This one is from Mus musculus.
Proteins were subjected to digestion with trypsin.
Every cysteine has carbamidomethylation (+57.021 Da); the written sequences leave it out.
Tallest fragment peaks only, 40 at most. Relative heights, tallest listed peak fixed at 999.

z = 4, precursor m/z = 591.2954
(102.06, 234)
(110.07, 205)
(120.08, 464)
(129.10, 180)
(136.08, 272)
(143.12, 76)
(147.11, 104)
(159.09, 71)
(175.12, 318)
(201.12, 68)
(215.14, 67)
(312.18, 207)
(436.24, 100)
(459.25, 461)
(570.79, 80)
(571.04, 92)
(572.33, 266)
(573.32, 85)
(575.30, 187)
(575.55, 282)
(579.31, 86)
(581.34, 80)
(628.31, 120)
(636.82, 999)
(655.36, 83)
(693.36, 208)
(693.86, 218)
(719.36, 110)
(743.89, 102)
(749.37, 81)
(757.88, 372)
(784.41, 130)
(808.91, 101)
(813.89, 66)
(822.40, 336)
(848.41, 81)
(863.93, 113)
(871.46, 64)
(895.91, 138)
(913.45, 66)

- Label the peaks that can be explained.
  y1 at 175.12 | y2 at 312.18 | y3 at 459.25 | y4 at 572.33 | y5 at 719.36 | y6 at 848.41 | b5 at 581.34 | b9++ at 579.31 | b10++ at 636.82 | b11++ at 693.36 | b12++ at 757.88 | b13++ at 822.40 | b14++ at 895.91 | y5-CH4SO at 655.36 | y6-CH4SO at 784.41 | y7-CH4SO at 913.45 | b9-NH3++ at 570.79 | b10-NH3++ at 628.31 | b12-NH3++ at 749.37 | b13-NH3++ at 813.89 | precursor-CH4SO++++ at 575.30 | E immonium at 102.06 | H immonium at 110.07 | F immonium at 120.08 | Y immonium at 136.08 | precursor-CH4SO++++ iso1 at 575.55 | b11++ iso1 at 693.86

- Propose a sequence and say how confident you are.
  1) RPVLDREYQDIEEM(ox)IFHR - 99%

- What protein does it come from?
  Amine oxidase [copper-containing] 3 (Aoc3, O70423), residues 169 to 186.

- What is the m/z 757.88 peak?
  The signal at m/z 757.88 corresponds to b12++, namely the first 12 residues (RPVLDREYQDIE), charge 2+.